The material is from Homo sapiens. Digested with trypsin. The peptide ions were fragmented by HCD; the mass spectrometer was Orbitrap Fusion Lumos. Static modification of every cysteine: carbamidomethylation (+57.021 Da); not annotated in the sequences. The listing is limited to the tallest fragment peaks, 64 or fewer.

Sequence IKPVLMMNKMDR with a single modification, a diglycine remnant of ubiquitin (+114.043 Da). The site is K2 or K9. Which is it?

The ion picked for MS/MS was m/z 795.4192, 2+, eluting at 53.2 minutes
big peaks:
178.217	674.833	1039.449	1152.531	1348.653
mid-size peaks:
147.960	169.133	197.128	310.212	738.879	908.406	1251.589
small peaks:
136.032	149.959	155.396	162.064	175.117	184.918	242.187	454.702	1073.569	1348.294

Judged by y10++ at 674.833, y8 at 1152.531 and y10 at 1348.653, the fit is to K9 and not to K2. The modified residue is K9: IKPVLMMNK[GG]MDR.

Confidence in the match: high, 99%
Explained peaks: [(1348.65, "y10"), (1152.53, "y8"), (674.83, "y10++"), (1039.45, "y7"), (908.41, "y6"), (169.13, "int(PV-CO)"), (310.21, "int(PVL)"), (197.13, "int(PV)"), (738.88, "y11++"), (1251.59, "y9"), (242.19, "b2"), (454.70, "y6++"), (175.12, "y1")]